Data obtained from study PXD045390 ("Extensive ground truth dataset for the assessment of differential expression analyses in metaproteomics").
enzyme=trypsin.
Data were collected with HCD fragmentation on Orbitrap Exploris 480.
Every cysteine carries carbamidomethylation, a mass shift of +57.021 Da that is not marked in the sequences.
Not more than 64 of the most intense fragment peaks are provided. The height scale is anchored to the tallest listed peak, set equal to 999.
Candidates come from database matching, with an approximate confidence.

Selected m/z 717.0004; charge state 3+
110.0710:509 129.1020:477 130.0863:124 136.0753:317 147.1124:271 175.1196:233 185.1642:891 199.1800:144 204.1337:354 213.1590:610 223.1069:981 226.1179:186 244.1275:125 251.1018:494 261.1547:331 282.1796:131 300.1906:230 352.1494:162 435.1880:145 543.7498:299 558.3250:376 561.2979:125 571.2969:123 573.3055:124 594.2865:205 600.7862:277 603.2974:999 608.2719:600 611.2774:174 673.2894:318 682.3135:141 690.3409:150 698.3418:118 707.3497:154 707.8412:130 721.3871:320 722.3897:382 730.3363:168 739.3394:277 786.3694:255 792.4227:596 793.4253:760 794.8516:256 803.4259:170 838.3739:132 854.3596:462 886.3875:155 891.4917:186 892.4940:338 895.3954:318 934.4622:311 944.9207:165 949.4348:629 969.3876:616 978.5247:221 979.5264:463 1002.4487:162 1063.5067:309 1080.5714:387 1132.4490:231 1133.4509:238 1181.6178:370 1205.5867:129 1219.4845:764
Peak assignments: 147.1124 is y(1) +K, 261.1547 is y(2) +N, 561.2979 is y(5) +SNV, 690.3409 is y(6) +E, 803.4259 is y(7) +I, 934.4622 is y(8) +M, 1063.5067 is y(9) +E, 600.7862 is y(10)++ +H, 682.3135 is y(11)++ +Y, 673.2894 is b(6), 786.3694 is b(7) +L, 949.4348 is b(8) +Y, 543.7498 is b(9)++ +H, 608.2719 is b(10)++ +E, 730.3363 is b(12)++ +MI, 794.8516 is b(13)++ +E, 838.3739 is b(14)++ +S, 895.3954 is b(15)++ +N, 944.9207 is b(16)++ +V, 129.1020 is y(1)-H2O, 130.0863 is y(1)-NH3, 244.1275 is y(2)-NH3, 886.3875 is b(15)-H2O++, 110.0710 is immonium H, 136.0753 is immonium Y
Best match: TREGNDLYHEMIESNVNK
How sure: 99%
Alternative assignments: n/a
Mods: none
Elemental formula: C89H141N27O33S
Precursor mass error: -5.2 ppm
Share of listed intensity explained: 33%
Bonds covered: 12 of 17
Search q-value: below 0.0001
Observed mass: 2147.979 Da
Residues the ladder does not order: T1-D6
Probable second peptide in the scan: SYTTSVAYGPTVGK, 2+, precursor 715.86. Ions: 204.1337 is y(2), 251.1018 is b(2), 352.1494 is b(3), 558.3250 is y(6), 721.3871 is y(7), 792.4227 is y(8), 891.4917 is y(9), 978.5247 is y(10)